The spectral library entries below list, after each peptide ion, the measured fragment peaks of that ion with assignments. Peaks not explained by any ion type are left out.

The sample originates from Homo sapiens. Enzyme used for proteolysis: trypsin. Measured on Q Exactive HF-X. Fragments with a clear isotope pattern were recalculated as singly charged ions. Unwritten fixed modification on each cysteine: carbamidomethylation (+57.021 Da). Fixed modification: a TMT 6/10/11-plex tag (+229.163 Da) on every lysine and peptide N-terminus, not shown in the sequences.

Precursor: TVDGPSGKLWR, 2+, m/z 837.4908
112.087 29 imm(R-NH3)
175.119 313 y1
230.171 635 cleaved tag
303.223 190 a1
331.218 457 b1
361.199 67 y2
402.292 92 a2
412.277 31 b2-H2O
430.287 166 b2
474.283 40 y3
545.314 999 b3
602.335 70 b4
1111.658 34 y8-H2O
1112.645 215 y8-NH3
1200.701 103 b8
1227.673 48 y9-NH3
1285.790 42 a9
1313.785 86 b9
1326.738 28 y10-NH3
Assignment confidence: 0.99

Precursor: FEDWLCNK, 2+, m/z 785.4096
102.055 68 imm(E)
120.081 139 imm(F)
133.043 34 imm(C(cam))
159.092 42 imm(W)
230.171 999 cleaved tag
349.245 67 a1
376.277 280 y1
377.240 94 b1
478.287 37 a2
490.321 57 y2
506.283 71 b2
621.310 342 b3
650.351 117 y3
763.437 52 y4
789.379 58 b4-H2O
807.391 38 b4
949.514 25 y5
Assignment confidence: 0.99

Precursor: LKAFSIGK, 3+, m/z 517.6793
120.081 68 imm(F)
230.171 999 cleaved tag
315.260 110 a1
343.255 119 b1
376.276 182 y1
433.298 403 y2
633.415 261 y4
672.519 112 a2
700.514 185 b2
743.556 172 a3
771.551 220 b3
780.484 140 y5
851.522 173 y6
890.625 267 a4
918.619 292 b4
977.657 155 a5
987.640 46 b5-H2O
1005.651 355 b5
1090.747 202 a6
1118.736 63 b6
1175.757 69 b7
1208.780 150 y7
Assignment confidence: 0.99

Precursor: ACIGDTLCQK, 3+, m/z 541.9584
133.043 181 imm(C(cam))
230.171 999 cleaved tag
301.208 70 b1
376.277 701 y1
461.239 226 b2
487.309 170 y2-NH3
504.335 403 y2
546.328 103 a3
574.323 192 b3
631.346 133 b4
664.366 637 y3
746.372 440 b5
829.410 227 b6-H2O
847.420 404 b6
960.505 77 b7
Assignment confidence: 0.99

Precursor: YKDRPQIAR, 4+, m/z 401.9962
112.087 192 imm(R-NH3)
136.076 60 imm(Y)
157.109 35 y1-H2O
158.093 234 y1-NH3
175.119 999 y1
229.130 45 y2-NH3
230.171 784 cleaved tag
246.157 109 y2
284.167 47 y5-NH3++
292.680 50 y5++
359.240 95 y3
470.273 120 y4-NH3
487.300 74 y4
502.800 107 b4-NH3++
584.352 241 y5
722.498 58 a2
740.453 163 y6
750.493 106 b2
865.520 323 b3
1118.672 55 b5
1218.738 60 a6
1246.732 43 b6
Assignment confidence: 0.99